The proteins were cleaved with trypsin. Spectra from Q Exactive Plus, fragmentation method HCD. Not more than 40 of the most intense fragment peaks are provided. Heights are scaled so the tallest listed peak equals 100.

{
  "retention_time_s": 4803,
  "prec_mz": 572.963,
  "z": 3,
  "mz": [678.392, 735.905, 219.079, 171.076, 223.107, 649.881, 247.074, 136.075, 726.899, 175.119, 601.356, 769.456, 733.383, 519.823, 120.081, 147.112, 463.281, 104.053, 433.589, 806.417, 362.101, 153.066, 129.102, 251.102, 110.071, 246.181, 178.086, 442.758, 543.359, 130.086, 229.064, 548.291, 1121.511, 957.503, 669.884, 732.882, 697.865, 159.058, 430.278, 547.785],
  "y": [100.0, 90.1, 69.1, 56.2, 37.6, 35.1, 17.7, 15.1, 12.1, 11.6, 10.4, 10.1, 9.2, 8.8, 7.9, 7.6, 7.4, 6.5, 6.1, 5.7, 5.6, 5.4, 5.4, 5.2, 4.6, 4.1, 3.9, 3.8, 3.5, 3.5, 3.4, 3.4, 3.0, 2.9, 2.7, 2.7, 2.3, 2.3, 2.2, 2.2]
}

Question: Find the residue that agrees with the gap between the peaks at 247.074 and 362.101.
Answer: The separation is 115.027, consistent with aspartate (D) at residue mass 115.027.

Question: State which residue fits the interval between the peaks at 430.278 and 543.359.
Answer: Gap: 113.081 | Match: leucine or isoleucine (L/I) | Residue mass: 113.084

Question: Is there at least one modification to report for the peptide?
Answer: None to report.

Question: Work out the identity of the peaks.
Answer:
* 678.392 = y12++
* 735.905 = y13++
* 219.079 = a2
* 649.881 = y11++
* 247.074 = b2
* 136.075 = Imm-Y
* 726.899 = y13-H2O++
* 175.119 = y1
* 601.356 = y10++
* 769.456 = y7
* 519.823 = y9++
* 463.281 = y8++
* 104.053 = Imm-M
* 362.101 = b3
* 543.359 = y5
* 229.064 = b2-H2O
* 669.884 = y12-NH3++
* 430.278 = y4

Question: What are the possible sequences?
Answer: DMDGPYLRPEIAALR 99%

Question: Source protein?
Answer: UBX domain-containing protein (Mp_5g00200, A0AAF6BDC7), residues 211 to 225 (not unique: other genes encoding it, 1).

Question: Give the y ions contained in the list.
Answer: y1, y4, y5, y7, y8, y9, y10, y11, y12 and y13.